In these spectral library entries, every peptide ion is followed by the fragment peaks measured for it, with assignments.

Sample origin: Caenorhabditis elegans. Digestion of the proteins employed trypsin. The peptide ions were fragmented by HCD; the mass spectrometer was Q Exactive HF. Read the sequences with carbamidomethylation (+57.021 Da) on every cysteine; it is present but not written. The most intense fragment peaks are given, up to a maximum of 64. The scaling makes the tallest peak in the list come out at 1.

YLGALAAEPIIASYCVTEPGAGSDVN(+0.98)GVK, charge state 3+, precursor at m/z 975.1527
213.086 (0.040),
226.084 (0.034),
226.119 (0.189) = int PGA,
228.134 (0.143),
229.000 (0.037),
229.020 (0.048),
242.149 (0.043) = int LGA,
244.130 (0.038),
258.146 (0.037),
268.166 (0.091),
276.156 (0.099),
277.156 (0.041) = b2+,
285.156 (0.044),
328.164 (0.049),
334.176 (0.033) = b3+,
343.143 (0.111),
381.249 (0.039),
389.239 (0.141),
405.214 (0.036) = b4+,
418.227 (0.150) = y4+,
469.205 (0.041),
485.200 (0.047) = int PGAGSD,
501.253 (0.193) = y11++,
517.298 (0.145) = y5+,
537.271 (0.034),
544.313 (0.033),
589.339 (0.036) = b6+,
656.397 (0.335),
676.334 (0.043),
686.274 (0.036),
696.303 (0.052),
699.291 (0.163),
713.330 (0.135),
719.364 (0.033) = y7+,
776.381 (0.057) = y8+,
789.425 (0.172) = b8+,
812.398 (0.058),
847.423 (0.033) = y9+,
851.451 (0.055),
855.388 (0.053),
884.495 (0.212),
890.453 (0.055),
904.435 (0.088) = y10+,
955.525 (0.155),
983.485 (0.155) = y11-H2O+,
984.472 (0.053) = y11-NH3+,
996.975 (0.043),
997.456 (0.035),
999.552 (0.098) = b10+,
1000.525 (0.120),
1001.491 (1.000) = y11+,
1037.530 (0.036),
1112.521 (0.046) = y12-H2O+,
1121.525 (0.036),
1125.648 (0.037),
1126.624 (0.048),
1130.537 (0.051) = y12+,
1183.683 (0.036) = b12+,
1213.675 (0.099),
1231.577 (0.146) = y13+,
1237.110 (0.042),
1247.676 (0.151),
1305.649 (0.093),
1349.706 (0.038)
Posterior probability: 0.95